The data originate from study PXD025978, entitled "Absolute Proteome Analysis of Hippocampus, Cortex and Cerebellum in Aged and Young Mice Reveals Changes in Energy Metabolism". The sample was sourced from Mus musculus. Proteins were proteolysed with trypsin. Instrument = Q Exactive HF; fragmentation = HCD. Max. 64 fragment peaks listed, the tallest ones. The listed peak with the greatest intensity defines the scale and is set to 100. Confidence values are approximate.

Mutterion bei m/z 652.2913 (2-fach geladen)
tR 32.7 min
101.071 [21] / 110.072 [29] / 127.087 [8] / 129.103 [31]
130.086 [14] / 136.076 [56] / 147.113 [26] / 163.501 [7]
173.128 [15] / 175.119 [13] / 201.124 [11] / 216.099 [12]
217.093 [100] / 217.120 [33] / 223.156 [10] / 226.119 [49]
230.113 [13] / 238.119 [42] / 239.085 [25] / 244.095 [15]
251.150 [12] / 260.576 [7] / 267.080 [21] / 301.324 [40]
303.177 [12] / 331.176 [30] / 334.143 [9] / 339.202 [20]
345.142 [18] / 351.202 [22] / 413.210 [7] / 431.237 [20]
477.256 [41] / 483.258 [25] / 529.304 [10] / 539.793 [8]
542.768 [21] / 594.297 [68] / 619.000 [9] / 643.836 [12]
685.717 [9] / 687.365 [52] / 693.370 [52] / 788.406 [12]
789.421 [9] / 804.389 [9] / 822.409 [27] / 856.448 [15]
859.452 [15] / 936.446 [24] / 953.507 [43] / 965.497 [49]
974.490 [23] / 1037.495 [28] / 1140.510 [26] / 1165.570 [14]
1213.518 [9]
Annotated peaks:
y1	175.119
y2	303.177
y3	431.237
y4	594.297
y5	693.370
y6	822.409
y7	936.446
y8	1037.495
y9	1140.510
b2	267.080
y6-H2O	804.389
a2	239.085
internal-TNE	345.142
immonium Q	101.071
immonium Y	136.076
Peptide matches:
  YCTNEVYQQR [confident, 99%]
PTMs: none; Calculated monoisotopic mass: 1302.5663 Da; Share of listed intensity explained: 31%; Bonds covered: 9 of 9; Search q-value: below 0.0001; Observed mass: 1302.568 Da; Residues the ladder does not order: none